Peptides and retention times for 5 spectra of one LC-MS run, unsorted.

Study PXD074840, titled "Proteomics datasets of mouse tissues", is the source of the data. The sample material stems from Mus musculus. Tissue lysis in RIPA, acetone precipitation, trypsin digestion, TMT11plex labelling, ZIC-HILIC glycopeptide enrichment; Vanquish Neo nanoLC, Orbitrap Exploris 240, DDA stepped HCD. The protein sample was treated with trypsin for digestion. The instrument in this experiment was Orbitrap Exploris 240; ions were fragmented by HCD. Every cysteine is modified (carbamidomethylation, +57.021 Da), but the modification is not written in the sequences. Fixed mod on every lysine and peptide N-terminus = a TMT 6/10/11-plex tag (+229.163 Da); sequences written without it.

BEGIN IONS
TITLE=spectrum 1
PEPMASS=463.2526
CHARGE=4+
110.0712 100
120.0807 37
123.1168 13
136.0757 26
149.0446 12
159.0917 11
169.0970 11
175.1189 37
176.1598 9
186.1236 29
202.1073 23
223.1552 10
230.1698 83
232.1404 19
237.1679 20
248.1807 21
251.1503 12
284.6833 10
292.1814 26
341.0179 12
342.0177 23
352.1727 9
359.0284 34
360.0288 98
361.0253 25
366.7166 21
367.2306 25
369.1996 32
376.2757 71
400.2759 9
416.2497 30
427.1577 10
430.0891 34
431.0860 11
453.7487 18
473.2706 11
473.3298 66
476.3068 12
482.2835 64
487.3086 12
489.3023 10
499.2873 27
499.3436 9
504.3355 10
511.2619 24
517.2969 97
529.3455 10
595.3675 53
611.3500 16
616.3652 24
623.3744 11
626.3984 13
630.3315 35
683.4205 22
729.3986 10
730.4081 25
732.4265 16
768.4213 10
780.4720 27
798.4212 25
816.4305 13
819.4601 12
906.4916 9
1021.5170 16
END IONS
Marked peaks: y1 at 175.1189, y2 at 232.1404, y3 at 369.1996, y4 at 482.2835, y5 at 595.3675, y6 at 732.4265, y6++ at 366.7166, y7 at 819.4601, y8 at 906.4916, y8++ at 453.7487, y9 at 1021.5170, y9++ at 511.2619, b1 at 416.2497, b2 at 517.2969, b3 at 616.3652, b4 at 730.4081, y3-NH3 at 352.1727, b2-H2O at 499.2873, a2 at 489.3023, int(DSSH) at 427.1577, immonium H at 110.0712, immonium W at 159.0917, intact tag at 230.1698
Matches:
1. WTVNVDSSHIIHGR, probability 99%
tR = 43.4 min

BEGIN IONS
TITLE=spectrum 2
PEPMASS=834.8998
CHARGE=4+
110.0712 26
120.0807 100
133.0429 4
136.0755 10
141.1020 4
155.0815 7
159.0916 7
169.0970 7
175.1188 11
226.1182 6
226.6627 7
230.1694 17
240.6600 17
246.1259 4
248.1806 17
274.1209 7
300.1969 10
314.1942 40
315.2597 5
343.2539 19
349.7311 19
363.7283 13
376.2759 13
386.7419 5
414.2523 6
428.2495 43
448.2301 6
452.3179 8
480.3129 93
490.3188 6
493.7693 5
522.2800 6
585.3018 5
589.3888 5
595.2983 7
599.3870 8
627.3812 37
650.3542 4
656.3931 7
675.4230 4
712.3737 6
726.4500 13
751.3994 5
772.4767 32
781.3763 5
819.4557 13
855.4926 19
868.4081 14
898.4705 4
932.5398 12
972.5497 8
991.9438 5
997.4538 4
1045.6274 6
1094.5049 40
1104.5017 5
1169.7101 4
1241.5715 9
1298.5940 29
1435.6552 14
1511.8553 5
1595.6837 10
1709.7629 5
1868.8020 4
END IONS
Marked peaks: y1 at 175.1188, y3 at 448.2301, y4 at 595.2983, y5 at 781.3763, y6 at 868.4081, y7 at 997.4538, y8 at 1094.5049, y9 at 1241.5715, y10 at 1298.5940, y11 at 1435.6552, y12 at 1595.6837, y14 at 1868.8020, b1 at 343.2539, b2 at 480.3129, b2++ at 240.6600, b3 at 627.3812, b3++ at 314.1942, b4 at 726.4500, b4++ at 363.7283, b5 at 855.4926, b5++ at 428.2495, b6++ at 493.7693, b7++ at 522.2800, b9-H2O++ at 585.3018, a1 at 315.2597, a2 at 452.3179, a3 at 599.3870, int(PA-CO) at 141.1020, int(GP) at 155.0815, int(PA) at 169.0970, int(GPA) at 226.1182, int(LC-CO) at 246.1259, int(LC) at 274.1209, immonium H at 110.0712, immonium F at 120.0807, immonium C(cam) at 133.0429, immonium W at 159.0916, intact tag at 230.1694
Matches:
1. LHFVEMGSGPALCLCHGFPESWFSWR, probability 99%
tR = 77.7 min

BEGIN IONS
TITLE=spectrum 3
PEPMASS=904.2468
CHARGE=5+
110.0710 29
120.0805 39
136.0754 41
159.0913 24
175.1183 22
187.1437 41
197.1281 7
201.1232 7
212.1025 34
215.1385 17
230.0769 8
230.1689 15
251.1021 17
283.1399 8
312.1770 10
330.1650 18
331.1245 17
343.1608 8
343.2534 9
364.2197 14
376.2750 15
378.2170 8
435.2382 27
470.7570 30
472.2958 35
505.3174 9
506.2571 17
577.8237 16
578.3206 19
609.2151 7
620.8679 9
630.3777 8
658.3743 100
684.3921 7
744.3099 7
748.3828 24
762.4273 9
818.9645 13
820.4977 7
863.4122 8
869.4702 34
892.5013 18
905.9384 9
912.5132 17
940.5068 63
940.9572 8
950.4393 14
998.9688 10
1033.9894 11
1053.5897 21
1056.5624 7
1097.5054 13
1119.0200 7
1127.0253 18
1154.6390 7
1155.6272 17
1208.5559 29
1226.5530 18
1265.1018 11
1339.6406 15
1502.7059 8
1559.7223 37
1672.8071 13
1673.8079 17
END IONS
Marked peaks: y1 at 175.1183, y2 at 312.1770, y4 at 506.2571, y6 at 748.3828, y7 at 863.4122, y8 at 950.4393, y9 at 1097.5054, y10 at 1226.5530, y11 at 1339.6406, y12 at 1502.7059, y13 at 1559.7223, y14 at 1672.8071, y16++ at 940.9572, y18++ at 1033.9894, y19++ at 1127.0253, y20++ at 1208.5559, y21++ at 1265.1018, b1 at 343.2534, b2 at 472.2958, b3 at 658.3743, b5 at 869.4702, b6 at 940.5068, b7 at 1053.5897, b8 at 1154.6390, a3 at 630.3777, a6 at 912.5132, int(IT-CO) at 187.1437, int(IT-H2O) at 197.1281, int(PN) at 212.1025, int(IT) at 215.1385, int(ND) at 230.0769, int(PNA) at 283.1399, int(TID) at 330.1650, int(TND) at 331.1245, int(NDL) at 343.1608, immonium H at 110.0710, immonium F at 120.0805, immonium Y at 136.0754, immonium W at 159.0913, intact tag at 230.1689, y14 isotope at 1673.8079
Matches:
1. IEWPNAITIDYTNDLLYWADAHLGYIEFSDLEGHHR, probability 99%
tR = 95.1 min

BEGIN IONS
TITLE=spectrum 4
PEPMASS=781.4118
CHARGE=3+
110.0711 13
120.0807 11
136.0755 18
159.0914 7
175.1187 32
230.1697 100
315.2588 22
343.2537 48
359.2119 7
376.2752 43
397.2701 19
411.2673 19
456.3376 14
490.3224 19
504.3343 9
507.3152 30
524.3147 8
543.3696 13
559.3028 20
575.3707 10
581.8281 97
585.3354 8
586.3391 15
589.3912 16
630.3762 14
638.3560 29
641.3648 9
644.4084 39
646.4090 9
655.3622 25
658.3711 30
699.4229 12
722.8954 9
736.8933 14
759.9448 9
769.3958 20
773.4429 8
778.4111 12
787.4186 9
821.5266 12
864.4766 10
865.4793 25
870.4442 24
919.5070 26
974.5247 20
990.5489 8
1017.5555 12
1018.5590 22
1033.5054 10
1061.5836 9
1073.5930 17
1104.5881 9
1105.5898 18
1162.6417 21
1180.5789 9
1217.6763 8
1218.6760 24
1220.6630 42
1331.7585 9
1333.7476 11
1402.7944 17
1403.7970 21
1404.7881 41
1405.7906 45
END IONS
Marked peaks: y1 at 376.2752, y2 at 507.3152, y3 at 638.3560, y4 at 769.3958, y5 at 870.4442, y6 at 1033.5054, y7 at 1180.5789, b3 at 821.5266, b3++ at 411.2673, b5++ at 524.3147, b6 at 1162.6417, b6++ at 581.8281, b7++ at 655.3622, b8++ at 736.8933, b9++ at 787.4186, b9-H2O++ at 778.4111, immonium F at 120.0807, immonium Y at 136.0755, intact tag at 230.1697
Matches:
1. KAYPEDFYTMMMK, probability 99%
tR = 62.6 min

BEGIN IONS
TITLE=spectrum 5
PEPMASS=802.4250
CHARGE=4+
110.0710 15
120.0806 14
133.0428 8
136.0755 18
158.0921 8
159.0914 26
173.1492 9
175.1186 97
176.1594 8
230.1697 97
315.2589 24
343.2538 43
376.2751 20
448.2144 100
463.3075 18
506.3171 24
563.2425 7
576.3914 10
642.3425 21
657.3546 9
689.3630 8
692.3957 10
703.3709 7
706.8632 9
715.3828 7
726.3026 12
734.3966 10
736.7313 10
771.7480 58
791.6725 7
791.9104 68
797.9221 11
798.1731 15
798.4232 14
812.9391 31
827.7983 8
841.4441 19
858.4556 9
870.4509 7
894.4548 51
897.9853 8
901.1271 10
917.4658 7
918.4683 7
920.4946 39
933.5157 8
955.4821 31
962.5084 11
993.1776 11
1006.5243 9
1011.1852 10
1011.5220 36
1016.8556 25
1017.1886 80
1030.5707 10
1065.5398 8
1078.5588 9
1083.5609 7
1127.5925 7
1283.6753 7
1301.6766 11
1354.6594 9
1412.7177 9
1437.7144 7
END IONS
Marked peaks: y1 at 175.1186, y4 at 448.2144, y5 at 563.2425, y6 at 726.3026, y7 at 1083.5609, y9 at 1283.6753, y9++ at 642.3425, y10 at 1412.7177, y10++ at 706.8632, y12++ at 812.9391, y13++ at 870.4509, y16+++ at 771.7480, y19+++ at 901.1271, y20+++ at 955.4821, b1 at 343.2538, b2 at 506.3171, b3 at 692.3957, b5 at 894.4548, b8++ at 734.3966, b9++ at 791.9104, b10++ at 841.4441, b11++ at 897.9853, b12++ at 962.5084, b15+++ at 827.7983, b17+++ at 920.4946, b20+++ at 1011.5220, y1-NH3 at 158.0921, a1 at 315.2589, parent-H2O++++ at 797.9221, parent-NH3++++ at 798.1731, int(DSKE) at 689.3630, immonium Y at 136.0755, immonium W at 159.0914, intact tag at 230.1697, parent-NH3++++ isotope at 798.4232
Matches:
1. IYWSDSKEDVIESIKYDGTDR, probability 99%
tR = 62.1 min